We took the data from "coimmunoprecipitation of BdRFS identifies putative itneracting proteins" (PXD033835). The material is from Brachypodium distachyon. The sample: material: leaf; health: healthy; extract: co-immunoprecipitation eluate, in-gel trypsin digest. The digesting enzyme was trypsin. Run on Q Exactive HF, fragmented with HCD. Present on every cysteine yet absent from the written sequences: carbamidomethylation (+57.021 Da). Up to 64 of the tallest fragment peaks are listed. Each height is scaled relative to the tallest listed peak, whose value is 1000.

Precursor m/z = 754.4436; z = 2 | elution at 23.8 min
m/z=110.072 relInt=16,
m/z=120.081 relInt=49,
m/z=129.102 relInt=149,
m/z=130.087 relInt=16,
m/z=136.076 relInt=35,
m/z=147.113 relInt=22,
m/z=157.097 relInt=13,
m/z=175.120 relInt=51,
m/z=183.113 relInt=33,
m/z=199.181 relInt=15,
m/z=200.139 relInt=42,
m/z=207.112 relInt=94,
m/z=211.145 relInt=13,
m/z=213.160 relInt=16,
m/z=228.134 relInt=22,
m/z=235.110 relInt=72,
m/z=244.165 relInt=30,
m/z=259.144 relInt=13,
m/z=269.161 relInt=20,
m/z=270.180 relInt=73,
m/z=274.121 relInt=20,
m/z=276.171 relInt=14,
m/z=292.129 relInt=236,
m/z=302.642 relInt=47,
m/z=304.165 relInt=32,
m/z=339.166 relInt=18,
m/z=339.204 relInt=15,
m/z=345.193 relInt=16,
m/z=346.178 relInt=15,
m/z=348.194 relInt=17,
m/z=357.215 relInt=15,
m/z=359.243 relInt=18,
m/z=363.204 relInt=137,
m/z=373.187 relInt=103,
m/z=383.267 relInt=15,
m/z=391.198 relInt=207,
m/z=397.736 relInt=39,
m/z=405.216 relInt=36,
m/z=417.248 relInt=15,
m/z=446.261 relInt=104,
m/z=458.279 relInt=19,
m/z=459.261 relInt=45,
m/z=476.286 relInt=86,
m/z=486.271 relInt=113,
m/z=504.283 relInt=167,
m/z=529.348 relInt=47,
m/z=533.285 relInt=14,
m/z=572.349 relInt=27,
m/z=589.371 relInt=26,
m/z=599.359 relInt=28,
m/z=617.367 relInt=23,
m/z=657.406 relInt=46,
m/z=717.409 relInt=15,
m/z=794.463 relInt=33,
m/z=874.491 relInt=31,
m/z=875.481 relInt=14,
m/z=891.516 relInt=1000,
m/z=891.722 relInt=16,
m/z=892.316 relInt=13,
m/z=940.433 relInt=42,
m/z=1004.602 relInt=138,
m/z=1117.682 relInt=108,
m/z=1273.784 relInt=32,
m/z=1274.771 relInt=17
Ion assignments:
175.120  y1
359.243  y3
529.348  y5
657.406  y6
794.463  y7
397.736  y7^2
891.516  y8
446.261  y8^2
1004.602  y9
1117.682  y10
1273.784  y12
235.110  b2
292.129  b3
391.198  b4
504.283  b5
617.367  b6
874.491  y8-NH3
274.121  b3-H2O
373.187  b4-H2O
486.271  b5-H2O
599.359  b6-H2O
207.112  a2
363.204  a4
476.286  a5
589.371  a6
129.102  GV-CO internal
157.097  GV internal
211.145  IP internal
213.160  VL internal
270.180  GVL internal
304.165  FGV internal
383.267  GVLI internal
417.248  FGVL internal
533.285  PHQGI internal
110.072  Imm-H
120.081  Imm-F
Leading candidate: SFGVLIPHQGIALR (0.99)
Elemental formula: C70H114N20O17 | Calculated mass: 1506.8671 Da | Precursor mass error: +3.7 ppm | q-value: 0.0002 | From protein: 2-Cys peroxiredoxin BAS1, chloroplastic (LOC100823900, I1IAA5) | Organism: Brachypodium distachyon | Order not shown by the fragments: S1-F2, G10-I11, A12-L13